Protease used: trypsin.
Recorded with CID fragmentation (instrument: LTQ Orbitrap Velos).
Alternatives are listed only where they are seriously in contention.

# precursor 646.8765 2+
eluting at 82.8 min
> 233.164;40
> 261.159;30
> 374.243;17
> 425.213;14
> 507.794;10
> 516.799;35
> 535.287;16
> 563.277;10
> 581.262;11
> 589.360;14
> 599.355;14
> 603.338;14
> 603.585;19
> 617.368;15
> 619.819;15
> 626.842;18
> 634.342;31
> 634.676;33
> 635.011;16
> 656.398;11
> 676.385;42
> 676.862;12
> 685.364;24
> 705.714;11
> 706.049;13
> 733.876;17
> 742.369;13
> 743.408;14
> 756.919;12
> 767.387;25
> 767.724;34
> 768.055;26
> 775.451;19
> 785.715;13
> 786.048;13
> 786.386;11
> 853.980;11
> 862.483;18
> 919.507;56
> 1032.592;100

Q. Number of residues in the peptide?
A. 12 residues in total.

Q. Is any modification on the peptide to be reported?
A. No reportable modification.

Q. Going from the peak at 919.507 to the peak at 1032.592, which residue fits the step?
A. The residue matching the gap of 113.085 is leucine or isoleucine (L/I), residue mass 113.084.

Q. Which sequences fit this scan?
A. FILGSVSSELIK
Probability correct: 99%
Other candidates: none

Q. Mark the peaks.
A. 1032.592 is y10 | 919.507 is y9 | 676.385 is y6 | 233.164 is a2 | 516.799 is y10²⁺ | 261.159 is b2 | 775.451 is y7 | 862.483 is y8 | 374.243 is b3 | 617.368 is b6 | 589.360 is y5 | 599.355 is b6-H2O | 507.794 is y10-H2O²⁺